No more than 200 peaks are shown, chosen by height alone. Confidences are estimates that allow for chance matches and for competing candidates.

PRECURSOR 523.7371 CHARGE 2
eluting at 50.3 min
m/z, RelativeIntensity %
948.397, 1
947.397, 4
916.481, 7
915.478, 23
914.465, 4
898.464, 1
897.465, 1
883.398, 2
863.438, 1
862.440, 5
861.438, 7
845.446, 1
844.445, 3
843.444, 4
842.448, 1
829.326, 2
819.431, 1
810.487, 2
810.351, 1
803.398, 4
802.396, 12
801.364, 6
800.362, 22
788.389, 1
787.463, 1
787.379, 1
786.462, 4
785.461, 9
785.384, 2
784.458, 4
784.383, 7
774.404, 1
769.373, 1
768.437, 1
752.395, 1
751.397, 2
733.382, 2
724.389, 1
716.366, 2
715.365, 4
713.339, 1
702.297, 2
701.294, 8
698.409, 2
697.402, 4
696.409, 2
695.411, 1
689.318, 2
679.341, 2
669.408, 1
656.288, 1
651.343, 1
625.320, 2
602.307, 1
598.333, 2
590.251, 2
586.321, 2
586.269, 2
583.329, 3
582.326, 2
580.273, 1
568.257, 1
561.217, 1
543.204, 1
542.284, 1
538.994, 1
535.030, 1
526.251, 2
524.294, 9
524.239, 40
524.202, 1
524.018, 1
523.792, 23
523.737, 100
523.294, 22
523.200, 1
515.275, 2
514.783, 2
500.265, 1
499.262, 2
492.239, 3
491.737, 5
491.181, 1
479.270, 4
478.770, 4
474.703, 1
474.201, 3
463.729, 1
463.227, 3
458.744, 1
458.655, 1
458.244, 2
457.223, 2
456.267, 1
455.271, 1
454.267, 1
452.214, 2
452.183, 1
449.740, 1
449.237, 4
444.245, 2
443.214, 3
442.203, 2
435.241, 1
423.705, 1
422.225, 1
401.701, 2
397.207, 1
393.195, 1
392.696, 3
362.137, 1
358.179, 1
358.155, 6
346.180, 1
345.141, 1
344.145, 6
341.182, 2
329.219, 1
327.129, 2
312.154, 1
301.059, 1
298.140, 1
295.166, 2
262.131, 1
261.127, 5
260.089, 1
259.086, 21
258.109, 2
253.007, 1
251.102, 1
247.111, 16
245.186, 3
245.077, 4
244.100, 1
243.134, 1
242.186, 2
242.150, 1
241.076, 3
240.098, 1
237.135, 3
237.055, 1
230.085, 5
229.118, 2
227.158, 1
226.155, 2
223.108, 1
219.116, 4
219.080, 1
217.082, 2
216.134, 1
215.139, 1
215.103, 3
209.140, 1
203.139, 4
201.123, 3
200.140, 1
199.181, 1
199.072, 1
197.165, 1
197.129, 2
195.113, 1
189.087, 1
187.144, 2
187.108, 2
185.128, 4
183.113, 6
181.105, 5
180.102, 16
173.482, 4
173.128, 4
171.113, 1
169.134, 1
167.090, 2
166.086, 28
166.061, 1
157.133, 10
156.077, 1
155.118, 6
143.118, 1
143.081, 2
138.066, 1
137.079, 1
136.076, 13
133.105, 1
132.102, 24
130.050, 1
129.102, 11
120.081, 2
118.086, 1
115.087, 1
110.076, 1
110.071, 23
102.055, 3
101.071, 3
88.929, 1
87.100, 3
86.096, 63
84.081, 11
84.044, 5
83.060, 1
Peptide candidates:
1) VM(+15.99)VDEVVHC, 99%
Modifications: oxidation on M2; Chemical formula: C43H71N11O15S2; Precursor error: +2.3 ppm; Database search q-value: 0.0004; Precursor neutral mass: 1045.460 Da; Stretches of unproven order: none
Assigned peaks: 259.086: y2, 358.155: y3, 457.223: y4, 229.118: y4²⁺, 586.269: y5, 701.294: y6, 800.362: y7, 947.397: y8, 474.201: y8²⁺, 247.111: b2, 346.180: b3, 590.251: b5, 689.318: b6, 788.389: b7, 463.227: b8²⁺, 241.076: y2-H2O, 568.257: y5-H2O, 883.398: y8-CH4SO, 442.203: y8-CH4SO²⁺, 183.113: b2-CH4SO, 397.207: b4-CH4SO, 526.251: b5-CH4SO, 625.320: b6-CH4SO, 724.389: b7-CH4SO, 219.116: a2, 491.737: precursor-CH4SO²⁺, 523.737: precursor²⁺, 344.145: int(VDE), 362.137: int(M(+15.99)VD), 443.214: int(VDEV), 491.181: int(M(+15.99)VDE), 84.044: immonium E-H2O, 102.055: immonium E, 110.071: immonium H, 260.089: y2 iso1, 463.729: b8²⁺ iso1, 474.703: y8²⁺ iso1, 492.239: precursor-CH4SO²⁺ iso1, 702.297: y6 iso1, 801.364: y7 iso1, 948.397: y8 iso1

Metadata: The specimen is from Homo sapiens. Sample details: run type: fraction series; strain: SK-N-MC expressing HLA-A*02:01; material: cells; health: Ewing sarcoma; treatment: interferon gamma; dose: 100 IU/mL; time: 24 h; extract: HLA class I peptides (bb7.2 immunoprecipitation); fraction: 8. Digestion: none; peptides measured without protease treatment. How were the spectra acquired? On Orbitrap Fusion, using HCD.